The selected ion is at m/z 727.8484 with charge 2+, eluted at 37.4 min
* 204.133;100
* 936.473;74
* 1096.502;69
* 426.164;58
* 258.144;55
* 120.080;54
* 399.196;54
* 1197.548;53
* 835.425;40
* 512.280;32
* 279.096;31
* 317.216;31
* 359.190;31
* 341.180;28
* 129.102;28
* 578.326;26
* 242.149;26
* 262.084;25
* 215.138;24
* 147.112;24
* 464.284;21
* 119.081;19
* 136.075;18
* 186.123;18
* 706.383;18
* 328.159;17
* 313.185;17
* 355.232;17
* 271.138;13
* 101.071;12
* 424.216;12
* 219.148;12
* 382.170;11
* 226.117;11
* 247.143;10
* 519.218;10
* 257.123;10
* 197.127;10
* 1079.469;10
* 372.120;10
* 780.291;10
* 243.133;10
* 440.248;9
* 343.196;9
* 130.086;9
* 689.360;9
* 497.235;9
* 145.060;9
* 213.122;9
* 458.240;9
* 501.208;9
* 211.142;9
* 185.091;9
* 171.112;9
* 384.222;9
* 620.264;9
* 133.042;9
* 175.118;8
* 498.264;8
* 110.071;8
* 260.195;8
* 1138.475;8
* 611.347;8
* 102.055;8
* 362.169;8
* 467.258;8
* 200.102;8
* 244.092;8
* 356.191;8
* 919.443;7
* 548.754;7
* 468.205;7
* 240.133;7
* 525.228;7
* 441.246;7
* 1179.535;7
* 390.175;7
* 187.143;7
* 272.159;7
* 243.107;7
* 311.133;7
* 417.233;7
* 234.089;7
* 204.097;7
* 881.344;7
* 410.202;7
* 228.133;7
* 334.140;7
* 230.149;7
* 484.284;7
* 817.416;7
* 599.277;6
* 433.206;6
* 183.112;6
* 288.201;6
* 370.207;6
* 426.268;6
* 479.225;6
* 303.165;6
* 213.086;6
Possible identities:
1. SGLTC[Carbamidomethyl]TEQNFIGK (high)
Mods: carbamidomethylation on C5 | Elemental formula: C61H99N17O22S | Precursor mass error: -3.4 ppm | Intensity explained: 58% | Bonds covered: 11 of 12 | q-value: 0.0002 | Neutral mass: 1453.682 Da | Order not shown by the fragments: S1-G2
Interpreted peaks: 204.133 -> y2, 936.473 -> y8, 1096.502 -> y9, 258.144 -> b3, 120.080 -> imm F, 1197.548 -> y10, 835.425 -> y7, 317.216 -> y3, 359.190 -> b4, 341.180 -> b4-H2O, 129.102 -> y1-H2O, 578.326 -> y5, 262.084 -> internal TC[Carbamidomethyl], 215.138 -> internal LT, 147.112 -> y1, 464.284 -> y4, 186.123 -> y2-H2O, 706.383 -> y6, 101.071 -> imm Q, 519.218 -> b5, 197.127 -> internal LT-H2O, 1079.469 -> y9-NH3, 130.086 -> y1-NH3, 689.360 -> y6-NH3, 145.060 -> b2, 501.208 -> b5-H2O, 171.112 -> internal GL, 620.264 -> b6, 133.042 -> imm C(cam), 1138.475 -> b10, 102.055 -> imm E, 919.443 -> y8-NH3, 548.754 -> y9++, 240.133 -> b3-H2O, 1179.535 -> y10-H2O, 390.175 -> internal QNF, 187.143 -> internal LT-CO, 272.159 -> internal GLT, 243.107 -> internal QN, 234.089 -> internal TC[Carbamidomethyl]-CO, 230.149 -> a3, 817.416 -> y7-H2O, 599.277 -> y10++

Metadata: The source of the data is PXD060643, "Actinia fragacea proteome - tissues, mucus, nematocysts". Material from Actinia fragacea was analysed. Sample conditions: extract: SDT buffer protein extract, trypsin digest. The proteins had been digested by trypsin. MS instrument: Q Exactive HF.